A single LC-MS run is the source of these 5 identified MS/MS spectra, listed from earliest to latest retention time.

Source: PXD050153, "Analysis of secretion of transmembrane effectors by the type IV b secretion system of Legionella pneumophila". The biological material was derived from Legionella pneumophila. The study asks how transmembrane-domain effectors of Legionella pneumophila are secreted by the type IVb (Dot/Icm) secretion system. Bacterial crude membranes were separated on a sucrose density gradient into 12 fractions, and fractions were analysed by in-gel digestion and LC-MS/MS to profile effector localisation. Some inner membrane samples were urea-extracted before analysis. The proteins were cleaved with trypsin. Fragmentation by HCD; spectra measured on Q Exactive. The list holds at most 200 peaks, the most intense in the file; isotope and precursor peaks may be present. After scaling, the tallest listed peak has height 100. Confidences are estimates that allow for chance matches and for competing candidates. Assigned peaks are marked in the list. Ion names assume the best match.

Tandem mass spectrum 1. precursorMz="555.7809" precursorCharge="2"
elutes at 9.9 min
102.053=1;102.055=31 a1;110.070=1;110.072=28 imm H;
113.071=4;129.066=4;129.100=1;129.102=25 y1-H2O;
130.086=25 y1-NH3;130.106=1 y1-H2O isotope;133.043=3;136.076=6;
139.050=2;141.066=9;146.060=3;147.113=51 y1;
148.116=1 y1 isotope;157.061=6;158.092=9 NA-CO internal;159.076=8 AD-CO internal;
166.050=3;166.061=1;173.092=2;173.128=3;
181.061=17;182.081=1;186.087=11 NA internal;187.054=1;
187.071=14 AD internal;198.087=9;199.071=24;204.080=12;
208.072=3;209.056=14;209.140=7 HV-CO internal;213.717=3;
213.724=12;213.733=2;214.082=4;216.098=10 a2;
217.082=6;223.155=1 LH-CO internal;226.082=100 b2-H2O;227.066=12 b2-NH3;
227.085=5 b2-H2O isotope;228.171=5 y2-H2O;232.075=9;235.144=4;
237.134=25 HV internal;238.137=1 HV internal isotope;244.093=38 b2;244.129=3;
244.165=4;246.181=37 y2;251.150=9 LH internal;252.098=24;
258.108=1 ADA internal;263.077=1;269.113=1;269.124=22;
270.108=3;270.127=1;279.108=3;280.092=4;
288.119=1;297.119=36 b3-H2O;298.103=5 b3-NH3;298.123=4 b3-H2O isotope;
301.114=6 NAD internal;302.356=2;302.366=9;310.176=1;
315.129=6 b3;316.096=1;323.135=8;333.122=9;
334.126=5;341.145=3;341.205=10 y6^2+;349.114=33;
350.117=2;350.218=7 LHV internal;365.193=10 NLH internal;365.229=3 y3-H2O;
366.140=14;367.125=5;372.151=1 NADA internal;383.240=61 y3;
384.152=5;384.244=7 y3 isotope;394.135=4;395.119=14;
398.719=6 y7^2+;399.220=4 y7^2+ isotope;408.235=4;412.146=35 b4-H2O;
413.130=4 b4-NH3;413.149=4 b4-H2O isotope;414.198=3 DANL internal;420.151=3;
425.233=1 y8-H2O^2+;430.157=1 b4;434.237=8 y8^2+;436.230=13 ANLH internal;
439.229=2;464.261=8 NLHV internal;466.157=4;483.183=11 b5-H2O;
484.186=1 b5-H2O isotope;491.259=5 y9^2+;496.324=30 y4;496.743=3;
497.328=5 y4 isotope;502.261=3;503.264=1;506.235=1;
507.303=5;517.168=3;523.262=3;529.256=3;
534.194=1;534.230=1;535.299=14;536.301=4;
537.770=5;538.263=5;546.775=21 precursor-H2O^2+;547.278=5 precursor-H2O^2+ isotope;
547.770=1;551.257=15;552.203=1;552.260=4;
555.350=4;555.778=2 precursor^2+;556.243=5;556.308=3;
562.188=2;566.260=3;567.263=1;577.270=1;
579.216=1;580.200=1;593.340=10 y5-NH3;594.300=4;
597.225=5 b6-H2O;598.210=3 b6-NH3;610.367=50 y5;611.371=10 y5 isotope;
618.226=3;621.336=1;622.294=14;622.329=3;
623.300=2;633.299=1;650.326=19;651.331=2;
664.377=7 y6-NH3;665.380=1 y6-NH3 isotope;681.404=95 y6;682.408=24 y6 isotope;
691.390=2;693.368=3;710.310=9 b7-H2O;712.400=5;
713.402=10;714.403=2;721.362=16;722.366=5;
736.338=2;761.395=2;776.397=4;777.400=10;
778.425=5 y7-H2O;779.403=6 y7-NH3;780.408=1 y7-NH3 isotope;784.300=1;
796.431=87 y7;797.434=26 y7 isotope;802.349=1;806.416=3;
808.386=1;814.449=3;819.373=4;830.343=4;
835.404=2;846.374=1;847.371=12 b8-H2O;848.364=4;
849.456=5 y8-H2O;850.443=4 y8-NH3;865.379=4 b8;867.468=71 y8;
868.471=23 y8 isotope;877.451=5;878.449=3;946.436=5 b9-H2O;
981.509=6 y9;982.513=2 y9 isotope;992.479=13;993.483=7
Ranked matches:
* Q(deam)NADANLHVK | 0.99

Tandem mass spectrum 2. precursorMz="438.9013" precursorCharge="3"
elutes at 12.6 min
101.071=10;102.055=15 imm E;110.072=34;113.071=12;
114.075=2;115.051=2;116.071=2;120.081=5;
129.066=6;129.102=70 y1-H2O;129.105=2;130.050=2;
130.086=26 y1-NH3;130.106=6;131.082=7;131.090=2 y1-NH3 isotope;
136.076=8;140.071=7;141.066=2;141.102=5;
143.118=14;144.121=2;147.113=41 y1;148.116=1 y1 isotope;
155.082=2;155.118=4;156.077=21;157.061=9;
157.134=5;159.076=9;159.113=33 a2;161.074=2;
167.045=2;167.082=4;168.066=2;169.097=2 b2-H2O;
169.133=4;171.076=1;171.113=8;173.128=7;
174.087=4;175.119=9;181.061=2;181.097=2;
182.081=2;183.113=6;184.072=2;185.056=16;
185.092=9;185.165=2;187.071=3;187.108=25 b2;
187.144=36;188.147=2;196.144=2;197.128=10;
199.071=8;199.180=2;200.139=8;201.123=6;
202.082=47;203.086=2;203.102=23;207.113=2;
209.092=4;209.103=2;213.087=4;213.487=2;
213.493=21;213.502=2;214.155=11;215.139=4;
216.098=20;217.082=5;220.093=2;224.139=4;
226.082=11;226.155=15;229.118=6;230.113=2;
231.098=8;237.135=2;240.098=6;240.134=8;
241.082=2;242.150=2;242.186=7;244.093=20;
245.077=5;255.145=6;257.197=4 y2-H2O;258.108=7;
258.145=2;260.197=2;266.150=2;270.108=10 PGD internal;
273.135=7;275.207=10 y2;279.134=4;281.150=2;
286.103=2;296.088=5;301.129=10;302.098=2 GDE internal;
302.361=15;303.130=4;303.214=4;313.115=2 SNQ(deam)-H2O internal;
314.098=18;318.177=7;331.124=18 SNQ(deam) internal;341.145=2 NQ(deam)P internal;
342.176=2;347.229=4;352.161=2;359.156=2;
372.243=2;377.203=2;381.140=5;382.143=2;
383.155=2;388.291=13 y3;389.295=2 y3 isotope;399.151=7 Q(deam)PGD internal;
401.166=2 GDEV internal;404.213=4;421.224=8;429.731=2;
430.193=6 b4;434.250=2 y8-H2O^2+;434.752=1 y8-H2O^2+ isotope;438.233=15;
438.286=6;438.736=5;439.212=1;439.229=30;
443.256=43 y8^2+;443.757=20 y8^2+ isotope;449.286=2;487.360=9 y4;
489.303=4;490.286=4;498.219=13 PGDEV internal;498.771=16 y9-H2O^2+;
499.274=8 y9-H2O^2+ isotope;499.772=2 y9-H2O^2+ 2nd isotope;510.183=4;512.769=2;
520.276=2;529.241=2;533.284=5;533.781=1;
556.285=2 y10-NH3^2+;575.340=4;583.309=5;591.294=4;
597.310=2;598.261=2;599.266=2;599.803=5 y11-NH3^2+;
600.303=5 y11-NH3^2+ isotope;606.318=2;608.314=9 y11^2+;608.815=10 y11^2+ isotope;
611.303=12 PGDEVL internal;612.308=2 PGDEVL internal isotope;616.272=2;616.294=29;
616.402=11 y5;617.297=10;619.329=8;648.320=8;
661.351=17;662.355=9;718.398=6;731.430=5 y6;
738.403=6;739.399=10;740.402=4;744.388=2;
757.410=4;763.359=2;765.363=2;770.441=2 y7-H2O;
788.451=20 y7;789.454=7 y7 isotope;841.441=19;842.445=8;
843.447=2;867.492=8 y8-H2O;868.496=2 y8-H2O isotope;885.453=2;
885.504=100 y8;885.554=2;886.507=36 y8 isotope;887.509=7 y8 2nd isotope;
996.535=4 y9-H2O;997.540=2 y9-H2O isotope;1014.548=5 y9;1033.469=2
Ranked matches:
* VSNQ(deam)PGDEVLKK | 0.85
* VSN(deam)QPGDEVLKK | 0.15

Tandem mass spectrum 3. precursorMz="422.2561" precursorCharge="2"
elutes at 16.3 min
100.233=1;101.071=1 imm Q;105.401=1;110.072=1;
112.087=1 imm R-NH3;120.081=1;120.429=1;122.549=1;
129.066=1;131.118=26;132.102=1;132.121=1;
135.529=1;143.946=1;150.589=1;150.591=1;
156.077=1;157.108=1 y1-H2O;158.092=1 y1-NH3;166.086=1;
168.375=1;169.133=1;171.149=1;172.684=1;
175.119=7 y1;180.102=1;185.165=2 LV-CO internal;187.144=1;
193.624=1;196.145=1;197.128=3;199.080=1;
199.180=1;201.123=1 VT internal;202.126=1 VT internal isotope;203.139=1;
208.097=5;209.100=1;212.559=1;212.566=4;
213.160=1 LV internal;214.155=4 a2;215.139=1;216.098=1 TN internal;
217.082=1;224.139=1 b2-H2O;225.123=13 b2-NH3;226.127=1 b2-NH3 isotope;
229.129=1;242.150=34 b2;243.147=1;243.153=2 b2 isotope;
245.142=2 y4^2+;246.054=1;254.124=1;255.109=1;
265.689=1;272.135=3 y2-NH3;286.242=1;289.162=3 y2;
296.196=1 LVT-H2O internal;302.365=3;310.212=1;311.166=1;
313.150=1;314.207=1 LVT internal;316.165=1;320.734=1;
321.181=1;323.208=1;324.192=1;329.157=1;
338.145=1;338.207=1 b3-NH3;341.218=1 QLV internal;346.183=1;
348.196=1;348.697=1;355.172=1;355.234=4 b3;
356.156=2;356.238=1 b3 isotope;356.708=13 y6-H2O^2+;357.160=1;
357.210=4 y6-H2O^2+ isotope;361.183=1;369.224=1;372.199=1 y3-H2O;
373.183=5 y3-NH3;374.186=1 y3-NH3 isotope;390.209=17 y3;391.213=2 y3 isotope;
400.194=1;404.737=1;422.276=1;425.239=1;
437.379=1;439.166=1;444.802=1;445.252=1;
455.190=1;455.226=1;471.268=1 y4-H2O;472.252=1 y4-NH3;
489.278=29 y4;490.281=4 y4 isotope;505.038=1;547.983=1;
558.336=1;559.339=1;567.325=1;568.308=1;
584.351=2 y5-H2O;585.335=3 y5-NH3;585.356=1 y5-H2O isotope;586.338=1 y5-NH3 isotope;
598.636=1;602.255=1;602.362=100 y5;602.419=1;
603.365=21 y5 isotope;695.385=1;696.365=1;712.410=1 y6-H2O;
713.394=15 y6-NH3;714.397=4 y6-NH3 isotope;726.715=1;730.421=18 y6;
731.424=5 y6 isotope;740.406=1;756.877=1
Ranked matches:
* IQLVTNR | 0.99

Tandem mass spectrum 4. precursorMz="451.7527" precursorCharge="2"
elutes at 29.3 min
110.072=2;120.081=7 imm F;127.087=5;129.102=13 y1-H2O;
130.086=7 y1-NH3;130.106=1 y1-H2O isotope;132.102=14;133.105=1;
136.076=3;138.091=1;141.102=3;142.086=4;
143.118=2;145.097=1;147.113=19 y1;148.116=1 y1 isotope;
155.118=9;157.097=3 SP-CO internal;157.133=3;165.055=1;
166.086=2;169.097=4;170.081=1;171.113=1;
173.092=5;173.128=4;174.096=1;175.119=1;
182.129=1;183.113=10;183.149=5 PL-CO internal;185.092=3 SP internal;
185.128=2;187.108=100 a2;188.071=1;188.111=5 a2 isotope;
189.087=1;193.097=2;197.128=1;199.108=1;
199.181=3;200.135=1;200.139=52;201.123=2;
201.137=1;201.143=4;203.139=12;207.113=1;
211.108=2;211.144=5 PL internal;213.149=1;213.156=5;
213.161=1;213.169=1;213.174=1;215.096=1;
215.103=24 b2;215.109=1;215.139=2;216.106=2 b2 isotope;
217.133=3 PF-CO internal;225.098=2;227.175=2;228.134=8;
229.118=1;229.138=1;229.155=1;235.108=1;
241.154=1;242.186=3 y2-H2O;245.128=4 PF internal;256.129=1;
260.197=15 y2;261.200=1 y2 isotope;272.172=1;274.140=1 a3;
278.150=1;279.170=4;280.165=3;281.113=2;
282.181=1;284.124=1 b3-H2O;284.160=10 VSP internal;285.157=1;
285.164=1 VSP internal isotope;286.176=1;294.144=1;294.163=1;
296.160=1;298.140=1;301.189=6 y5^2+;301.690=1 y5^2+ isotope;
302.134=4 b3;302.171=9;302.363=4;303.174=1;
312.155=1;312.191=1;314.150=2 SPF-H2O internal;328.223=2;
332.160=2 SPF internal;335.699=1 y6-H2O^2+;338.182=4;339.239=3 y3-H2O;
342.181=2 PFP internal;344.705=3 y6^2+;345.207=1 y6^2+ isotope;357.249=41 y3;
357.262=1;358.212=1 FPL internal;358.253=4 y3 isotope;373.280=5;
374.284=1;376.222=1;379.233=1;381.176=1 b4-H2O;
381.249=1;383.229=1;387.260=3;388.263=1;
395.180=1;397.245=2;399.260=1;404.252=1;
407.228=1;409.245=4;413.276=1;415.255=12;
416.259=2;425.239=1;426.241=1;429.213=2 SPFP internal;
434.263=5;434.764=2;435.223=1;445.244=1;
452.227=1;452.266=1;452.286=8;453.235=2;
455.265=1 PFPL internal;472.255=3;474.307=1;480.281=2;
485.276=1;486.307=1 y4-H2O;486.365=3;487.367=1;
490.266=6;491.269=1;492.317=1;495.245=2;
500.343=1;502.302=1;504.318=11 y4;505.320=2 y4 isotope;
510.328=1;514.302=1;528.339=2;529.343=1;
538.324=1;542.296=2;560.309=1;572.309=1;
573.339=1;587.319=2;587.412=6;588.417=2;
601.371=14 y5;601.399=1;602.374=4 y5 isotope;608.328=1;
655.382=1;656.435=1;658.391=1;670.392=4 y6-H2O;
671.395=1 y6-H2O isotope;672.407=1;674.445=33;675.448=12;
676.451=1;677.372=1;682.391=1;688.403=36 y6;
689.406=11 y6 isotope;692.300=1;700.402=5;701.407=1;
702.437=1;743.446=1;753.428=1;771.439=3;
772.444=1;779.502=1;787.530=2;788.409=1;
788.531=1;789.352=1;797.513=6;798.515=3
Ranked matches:
* DVSPFPLK | 0.99

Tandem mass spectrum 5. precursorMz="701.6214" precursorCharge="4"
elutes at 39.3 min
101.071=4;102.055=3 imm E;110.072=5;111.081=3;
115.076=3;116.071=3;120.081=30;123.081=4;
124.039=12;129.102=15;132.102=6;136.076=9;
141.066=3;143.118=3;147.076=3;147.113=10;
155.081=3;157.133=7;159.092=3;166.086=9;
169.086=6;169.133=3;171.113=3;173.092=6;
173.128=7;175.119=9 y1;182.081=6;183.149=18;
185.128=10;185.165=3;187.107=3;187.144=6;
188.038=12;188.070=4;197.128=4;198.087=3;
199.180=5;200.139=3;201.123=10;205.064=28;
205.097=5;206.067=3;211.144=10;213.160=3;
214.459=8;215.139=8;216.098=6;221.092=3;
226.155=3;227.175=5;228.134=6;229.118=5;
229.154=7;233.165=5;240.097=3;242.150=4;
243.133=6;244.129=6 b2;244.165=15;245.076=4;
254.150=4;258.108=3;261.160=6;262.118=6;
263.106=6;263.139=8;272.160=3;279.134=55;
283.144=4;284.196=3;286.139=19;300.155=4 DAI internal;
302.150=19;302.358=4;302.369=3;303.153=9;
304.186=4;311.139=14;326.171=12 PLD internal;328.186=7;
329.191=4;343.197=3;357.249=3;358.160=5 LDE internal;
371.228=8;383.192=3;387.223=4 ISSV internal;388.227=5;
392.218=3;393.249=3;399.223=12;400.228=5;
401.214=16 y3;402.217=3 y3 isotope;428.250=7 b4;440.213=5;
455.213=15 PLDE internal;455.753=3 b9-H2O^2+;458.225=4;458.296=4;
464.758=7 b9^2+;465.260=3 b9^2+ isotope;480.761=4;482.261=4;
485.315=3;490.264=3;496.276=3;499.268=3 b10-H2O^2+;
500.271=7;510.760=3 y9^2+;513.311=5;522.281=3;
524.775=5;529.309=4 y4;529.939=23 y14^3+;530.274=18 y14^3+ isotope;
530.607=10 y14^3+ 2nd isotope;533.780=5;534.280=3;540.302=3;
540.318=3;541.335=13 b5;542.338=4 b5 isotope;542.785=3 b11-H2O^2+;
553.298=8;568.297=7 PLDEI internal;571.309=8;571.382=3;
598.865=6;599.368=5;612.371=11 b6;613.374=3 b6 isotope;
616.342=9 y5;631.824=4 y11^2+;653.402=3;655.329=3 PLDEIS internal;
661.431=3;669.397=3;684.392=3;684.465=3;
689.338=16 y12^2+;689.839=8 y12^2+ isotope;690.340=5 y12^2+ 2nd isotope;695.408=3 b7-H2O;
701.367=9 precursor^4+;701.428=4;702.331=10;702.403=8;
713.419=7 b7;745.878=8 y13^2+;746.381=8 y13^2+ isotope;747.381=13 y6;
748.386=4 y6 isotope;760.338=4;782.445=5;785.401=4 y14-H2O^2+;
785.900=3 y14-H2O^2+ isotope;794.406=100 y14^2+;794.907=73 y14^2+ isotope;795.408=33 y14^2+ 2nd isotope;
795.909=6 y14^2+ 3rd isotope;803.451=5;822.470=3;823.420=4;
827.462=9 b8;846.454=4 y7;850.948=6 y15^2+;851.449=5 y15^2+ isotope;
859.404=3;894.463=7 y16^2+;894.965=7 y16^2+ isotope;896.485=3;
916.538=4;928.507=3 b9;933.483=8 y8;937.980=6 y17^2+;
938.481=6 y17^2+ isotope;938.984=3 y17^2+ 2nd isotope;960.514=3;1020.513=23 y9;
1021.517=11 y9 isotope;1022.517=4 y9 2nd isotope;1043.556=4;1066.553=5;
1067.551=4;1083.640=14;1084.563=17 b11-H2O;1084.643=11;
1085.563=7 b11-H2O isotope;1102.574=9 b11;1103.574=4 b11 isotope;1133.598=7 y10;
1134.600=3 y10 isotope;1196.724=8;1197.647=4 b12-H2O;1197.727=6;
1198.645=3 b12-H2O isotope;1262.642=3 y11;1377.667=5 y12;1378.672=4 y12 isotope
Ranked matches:
* KDAIIATNTSSIPLDEISSVMSKPER isolated at M+1 | 0.99